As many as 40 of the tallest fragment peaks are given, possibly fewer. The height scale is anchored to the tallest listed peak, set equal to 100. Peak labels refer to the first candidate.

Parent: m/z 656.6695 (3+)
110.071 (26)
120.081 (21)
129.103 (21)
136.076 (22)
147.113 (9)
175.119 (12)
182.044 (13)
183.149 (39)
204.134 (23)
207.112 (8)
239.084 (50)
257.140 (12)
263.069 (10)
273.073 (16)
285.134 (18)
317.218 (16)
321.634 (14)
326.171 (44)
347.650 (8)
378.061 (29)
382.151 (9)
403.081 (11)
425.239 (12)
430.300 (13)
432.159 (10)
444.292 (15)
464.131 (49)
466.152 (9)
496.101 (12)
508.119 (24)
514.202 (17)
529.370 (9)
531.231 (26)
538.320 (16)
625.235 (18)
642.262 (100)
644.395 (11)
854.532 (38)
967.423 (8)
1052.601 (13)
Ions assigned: y1 +K = 147.113, y2 +G = 204.134, y3 +L = 317.218, y4 +L = 430.300, y5 +V = 529.370, y6 +D = 644.395, y8 +PL = 854.532, b2 +HF = 285.134, b4 +DN = 514.202, b5 +Q = 642.262, b5^2+ = 321.634, b8 +PID = 967.423, y1-18 = 129.103, y10-64 = 1052.601, b3-18 = 382.151, b5-17 = 625.235, a2 = 257.140, int(DM[Oxidation]) = 263.069, int(PID) = 326.171, int(PLDV) = 425.239, int(PLDVL) = 538.320, imm H = 110.071, imm F = 120.081
ID: HFDNQPIDM[Oxidation]PLDVLLGK (almost certain, 99%)
Modified residues: oxidation on M9; Monoisotopic mass: 1966.9822 Da; Explained intensity: 58%; Bond coverage: 11 of 16; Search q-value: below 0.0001; Order not shown by the fragments: H1-F2, D3-N4, P6-D8, P10-L11

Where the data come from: The proteins underwent trypsin digestion. Spectra were acquired by HCD fragmentation; the instrument was Q Exactive.